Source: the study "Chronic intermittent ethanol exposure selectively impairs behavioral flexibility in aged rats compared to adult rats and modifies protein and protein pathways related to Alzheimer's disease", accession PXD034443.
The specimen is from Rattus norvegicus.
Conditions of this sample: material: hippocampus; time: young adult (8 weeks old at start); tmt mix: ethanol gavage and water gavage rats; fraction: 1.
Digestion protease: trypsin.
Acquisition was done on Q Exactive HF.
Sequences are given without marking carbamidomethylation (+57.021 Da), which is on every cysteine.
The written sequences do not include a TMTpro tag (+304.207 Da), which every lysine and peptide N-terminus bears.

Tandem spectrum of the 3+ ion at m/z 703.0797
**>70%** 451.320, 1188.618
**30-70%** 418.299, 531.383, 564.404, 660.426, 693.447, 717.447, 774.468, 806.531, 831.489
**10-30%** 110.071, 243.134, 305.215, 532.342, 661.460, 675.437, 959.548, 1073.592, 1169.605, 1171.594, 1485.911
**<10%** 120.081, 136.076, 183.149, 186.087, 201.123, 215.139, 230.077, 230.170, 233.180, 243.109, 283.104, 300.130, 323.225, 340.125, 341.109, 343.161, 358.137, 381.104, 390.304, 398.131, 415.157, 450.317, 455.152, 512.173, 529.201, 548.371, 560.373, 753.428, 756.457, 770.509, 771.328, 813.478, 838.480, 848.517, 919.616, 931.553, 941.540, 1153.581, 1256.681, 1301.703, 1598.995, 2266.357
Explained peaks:
451.320: y1
564.404: y2
693.447: y3
806.531: y4
919.616: y5
418.299: b1
531.383: b2
660.426: b3
717.447: b4
774.468: b5
831.489: b6
959.548: b7
1073.592: b8
1188.618: b9
1301.703: b10
675.437: y3-H2O
756.457: b5-H2O
813.478: b6-H2O
941.540: b7-H2O
1171.594: b9-NH3
390.304: a1
931.553: a7
186.087: internal GQ
215.139: internal LE-CO
230.077: internal ND
243.109: internal QN
243.134: internal LE
300.130: internal GQN
343.161: internal NDI
358.137: internal QND
415.157: internal GQND
305.215: tag ion
Potential peptides:
1. ILEGGGQNDILEIK | 0.99
Modified residues: only the fixed ones
Formula: C81[13C]14H161N19[15N]4O29
Calculated mass: 2106.2182 Da
Precursor mass error: -0.4 ppm
Protein: P-type phospholipid transporter (Abca1, A0A8I5ZLK5)
Residues: 1904-1917
Order not fixed by the main ion series: none